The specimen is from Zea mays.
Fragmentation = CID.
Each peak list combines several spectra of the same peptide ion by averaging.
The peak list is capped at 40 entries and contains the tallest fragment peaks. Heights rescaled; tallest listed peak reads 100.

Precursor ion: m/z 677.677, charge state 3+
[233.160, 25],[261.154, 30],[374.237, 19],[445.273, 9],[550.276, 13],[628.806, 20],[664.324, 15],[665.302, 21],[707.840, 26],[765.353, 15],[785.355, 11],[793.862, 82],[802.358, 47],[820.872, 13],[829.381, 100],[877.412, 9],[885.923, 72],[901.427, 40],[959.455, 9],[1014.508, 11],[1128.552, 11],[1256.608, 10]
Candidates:
  LFLAGDSAGANIVHDMLMR	confident
Mods: none
Monoisotopic mass: 2030.0078 Da
Intensity explained: 98%
Cleavages seen: 14 of 18
Order not fixed by the main ion series: G9-A10, M16-R19
Fragment matches:
y16++ 829.381
y15++ 793.862
y17++ 885.923
y6 802.358
y7 901.427
b2 261.154
y13++ 707.840
a2 233.160
y5 665.302
y11++ 628.806
b3 374.237
y14++ 765.353
y12++ 664.324
y4 550.276
y16-NH3++ 820.872
y8 1014.508
y9 1128.552
y11 1256.608
y18++ 959.455
b4 445.273
y17-NH3++ 877.412